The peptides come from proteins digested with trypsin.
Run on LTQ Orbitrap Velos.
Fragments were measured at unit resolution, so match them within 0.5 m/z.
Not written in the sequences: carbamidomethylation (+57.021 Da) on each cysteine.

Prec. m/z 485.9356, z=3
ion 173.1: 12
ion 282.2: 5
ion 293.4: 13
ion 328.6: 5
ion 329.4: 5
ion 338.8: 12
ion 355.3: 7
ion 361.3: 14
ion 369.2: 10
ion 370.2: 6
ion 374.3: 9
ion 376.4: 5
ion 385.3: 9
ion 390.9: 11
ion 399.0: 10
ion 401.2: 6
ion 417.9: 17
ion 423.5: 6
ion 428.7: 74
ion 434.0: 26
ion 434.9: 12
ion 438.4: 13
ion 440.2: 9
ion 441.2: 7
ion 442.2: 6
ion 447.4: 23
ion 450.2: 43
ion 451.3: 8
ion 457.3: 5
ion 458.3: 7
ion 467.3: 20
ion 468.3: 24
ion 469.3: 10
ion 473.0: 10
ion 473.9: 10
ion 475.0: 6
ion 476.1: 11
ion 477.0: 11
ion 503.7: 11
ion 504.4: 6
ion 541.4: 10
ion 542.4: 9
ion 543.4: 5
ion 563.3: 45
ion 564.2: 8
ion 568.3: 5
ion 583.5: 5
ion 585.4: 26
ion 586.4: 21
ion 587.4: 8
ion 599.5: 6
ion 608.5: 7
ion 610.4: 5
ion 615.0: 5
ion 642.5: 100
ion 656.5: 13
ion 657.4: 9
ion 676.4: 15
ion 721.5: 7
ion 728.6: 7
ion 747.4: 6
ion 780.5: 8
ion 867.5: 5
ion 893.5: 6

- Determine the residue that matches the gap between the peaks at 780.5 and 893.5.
  A residue mass of 113.1, that of leucine or isoleucine (L/I), matches the observed gap of 113.0.

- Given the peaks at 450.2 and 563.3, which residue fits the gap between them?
  The observed gap, 113.1, agrees with the residue mass of leucine or isoleucine (L/I), 113.1.

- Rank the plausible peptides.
    ATPGAIVVAIICDR | 99%

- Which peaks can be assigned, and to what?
  173.1  b2
282.2  y4^2+
338.8  y5^2+
355.3  b8^2+
374.3  y6^2+
390.9  b9^2+
438.4  b10-H2O^2+
447.4  b10^2+
450.2  y3
451.3  y3 isotope
503.7  b11^2+
563.3  y4
564.2  y4 isotope
610.4  b7
642.5  y12^2+
676.4  y5
747.4  y6
780.5  b9
893.5  b10

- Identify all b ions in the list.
  b2, b7, b8, b9, b10 and b11.

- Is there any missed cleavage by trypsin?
  Missed sites: 0.